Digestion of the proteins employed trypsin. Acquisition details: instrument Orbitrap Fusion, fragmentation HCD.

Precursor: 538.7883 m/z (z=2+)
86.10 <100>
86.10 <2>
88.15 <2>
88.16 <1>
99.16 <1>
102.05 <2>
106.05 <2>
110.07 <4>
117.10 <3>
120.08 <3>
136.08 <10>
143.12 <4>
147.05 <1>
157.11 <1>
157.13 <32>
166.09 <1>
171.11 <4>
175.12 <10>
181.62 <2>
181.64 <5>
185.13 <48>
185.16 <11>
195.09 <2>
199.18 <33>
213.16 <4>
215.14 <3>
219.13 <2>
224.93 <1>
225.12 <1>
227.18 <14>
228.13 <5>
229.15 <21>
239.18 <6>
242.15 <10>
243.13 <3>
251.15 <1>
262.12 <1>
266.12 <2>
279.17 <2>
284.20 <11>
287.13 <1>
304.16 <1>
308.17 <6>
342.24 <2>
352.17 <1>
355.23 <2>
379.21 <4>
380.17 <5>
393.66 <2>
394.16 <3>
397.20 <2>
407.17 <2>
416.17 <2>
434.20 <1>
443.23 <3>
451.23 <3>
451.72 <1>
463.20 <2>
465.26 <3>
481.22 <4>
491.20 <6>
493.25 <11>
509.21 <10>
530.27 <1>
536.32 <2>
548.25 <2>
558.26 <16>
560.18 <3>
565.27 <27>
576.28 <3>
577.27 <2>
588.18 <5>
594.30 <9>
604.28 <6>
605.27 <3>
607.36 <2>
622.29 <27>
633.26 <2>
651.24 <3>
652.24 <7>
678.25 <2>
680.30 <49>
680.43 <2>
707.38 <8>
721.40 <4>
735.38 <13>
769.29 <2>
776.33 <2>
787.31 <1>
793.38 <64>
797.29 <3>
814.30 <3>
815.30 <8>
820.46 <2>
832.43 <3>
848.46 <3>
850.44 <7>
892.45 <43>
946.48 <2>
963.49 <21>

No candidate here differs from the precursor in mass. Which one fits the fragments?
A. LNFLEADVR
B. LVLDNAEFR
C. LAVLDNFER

LAVLDNFER, candidate C.

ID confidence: 99%
Labelled peaks:
- Imm-L/I, 86.10
- Imm-E, 102.05
- Imm-F, 120.08
- internal AV-28, 143.12
- a2, 157.13
- internal AV, 171.11
- y1, 175.12
- b2, 185.13
- internal VL-28, 185.16
- internal VL, 213.16
- internal NF, 262.12
- b3, 284.20
- y2-17, 287.13
- y2, 304.16
- y6(2+), 397.20
- y3-17, 434.20
- y3, 451.23
- y4-17, 548.25
- y4, 565.27
- y5, 680.30
- y6, 793.38
- y7, 892.45
- y8, 963.49